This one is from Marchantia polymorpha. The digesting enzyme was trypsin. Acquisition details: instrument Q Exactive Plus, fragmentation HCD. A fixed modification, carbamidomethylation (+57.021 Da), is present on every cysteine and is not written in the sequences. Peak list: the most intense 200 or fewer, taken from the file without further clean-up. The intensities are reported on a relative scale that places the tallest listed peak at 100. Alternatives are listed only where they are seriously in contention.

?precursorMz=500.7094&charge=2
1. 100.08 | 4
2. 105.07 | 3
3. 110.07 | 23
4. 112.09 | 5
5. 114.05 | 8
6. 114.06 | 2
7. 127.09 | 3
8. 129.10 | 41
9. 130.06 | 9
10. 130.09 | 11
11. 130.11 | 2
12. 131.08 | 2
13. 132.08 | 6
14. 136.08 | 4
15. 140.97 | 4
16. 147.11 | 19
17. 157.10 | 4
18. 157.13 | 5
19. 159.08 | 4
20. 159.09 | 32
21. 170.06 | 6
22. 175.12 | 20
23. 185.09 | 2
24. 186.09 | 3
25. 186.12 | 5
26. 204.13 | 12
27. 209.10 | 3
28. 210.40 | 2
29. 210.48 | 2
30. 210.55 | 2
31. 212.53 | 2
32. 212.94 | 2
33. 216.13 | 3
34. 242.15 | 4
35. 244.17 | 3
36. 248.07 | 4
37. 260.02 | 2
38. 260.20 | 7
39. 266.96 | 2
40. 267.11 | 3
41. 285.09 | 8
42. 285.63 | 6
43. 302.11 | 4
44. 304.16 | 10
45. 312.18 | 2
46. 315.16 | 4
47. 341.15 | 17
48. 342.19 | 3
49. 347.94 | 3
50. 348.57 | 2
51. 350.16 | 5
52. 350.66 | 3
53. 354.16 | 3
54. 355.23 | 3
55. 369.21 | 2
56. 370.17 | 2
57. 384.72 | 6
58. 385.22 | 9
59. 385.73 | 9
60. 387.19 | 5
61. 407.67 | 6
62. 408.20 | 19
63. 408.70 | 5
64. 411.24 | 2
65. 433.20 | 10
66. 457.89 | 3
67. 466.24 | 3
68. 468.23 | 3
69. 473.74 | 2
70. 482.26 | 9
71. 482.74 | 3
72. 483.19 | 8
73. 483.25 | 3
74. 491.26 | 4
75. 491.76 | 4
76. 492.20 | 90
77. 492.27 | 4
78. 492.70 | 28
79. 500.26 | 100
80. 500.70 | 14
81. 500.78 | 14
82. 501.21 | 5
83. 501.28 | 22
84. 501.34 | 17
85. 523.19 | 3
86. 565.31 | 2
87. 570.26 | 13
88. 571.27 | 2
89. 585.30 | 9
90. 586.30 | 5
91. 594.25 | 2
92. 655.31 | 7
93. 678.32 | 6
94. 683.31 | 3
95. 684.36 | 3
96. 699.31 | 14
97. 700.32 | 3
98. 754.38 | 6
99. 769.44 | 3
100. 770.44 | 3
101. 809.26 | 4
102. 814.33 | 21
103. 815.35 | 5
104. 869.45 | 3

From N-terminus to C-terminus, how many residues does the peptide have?
Peptide length = 7 residues.

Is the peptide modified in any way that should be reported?
None to report.

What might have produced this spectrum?
WDEHEER (99%)

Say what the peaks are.
175.12 = y1 | 304.16 = y2 | 433.20 = y3 | 570.26 = y4 | 285.63 = y4^2+ | 699.31 = y5 | 350.16 = y5^2+ | 814.33 = y6 | 407.67 = y6^2+ | 302.11 = b2 | 341.15 = y5-18^2+ | 492.20 = precursor-17^2+ | 267.11 = internal EH | 110.07 = imm H | 112.09 = imm R-17 | 159.09 = imm W | 350.66 = y5^2+ 13C | 492.70 = precursor-17^2+ 13C

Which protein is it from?
RRM domain-containing protein (Mp_1g12870, A0AAF6API9), residues 10 to 16 (shared; other genes: 1).

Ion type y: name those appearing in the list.
y1, y2, y3, y4, y5 and y6.

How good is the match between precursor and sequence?
Calc. m/z 500.7096, error -0.4 ppm.

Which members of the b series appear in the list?
b2.